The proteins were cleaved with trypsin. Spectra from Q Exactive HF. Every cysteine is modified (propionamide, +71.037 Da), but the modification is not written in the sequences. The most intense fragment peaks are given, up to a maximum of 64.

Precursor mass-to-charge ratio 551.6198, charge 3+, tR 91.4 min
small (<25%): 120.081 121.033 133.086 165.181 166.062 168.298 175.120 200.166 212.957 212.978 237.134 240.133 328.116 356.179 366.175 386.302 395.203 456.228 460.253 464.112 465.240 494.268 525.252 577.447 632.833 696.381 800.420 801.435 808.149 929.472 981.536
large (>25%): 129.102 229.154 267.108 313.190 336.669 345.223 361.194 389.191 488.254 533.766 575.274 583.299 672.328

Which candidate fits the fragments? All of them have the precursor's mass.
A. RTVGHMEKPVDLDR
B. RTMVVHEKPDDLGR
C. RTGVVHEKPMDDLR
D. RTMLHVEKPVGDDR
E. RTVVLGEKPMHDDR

(B)
Matched fragment ions of the b and y series: 1 for A, 14 for B, 1 for C, 3 for D and 1 for E.

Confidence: near certain, 99%
Assignments:
175.120: y1
237.134: internal VH
267.108: internal HE
336.669: y6²⁺
345.223: y3
366.175: internal VHE
389.191: b3
395.203: internal HEK
456.228: y8-H2O²⁺
460.253: y4
465.240: y8²⁺
494.268: internal VHEK
525.252: y9-NH3²⁺
533.766: y9²⁺
575.274: y5
583.299: y10²⁺
632.833: y11²⁺
672.328: y6
800.420: y7
929.472: y8
981.536: b8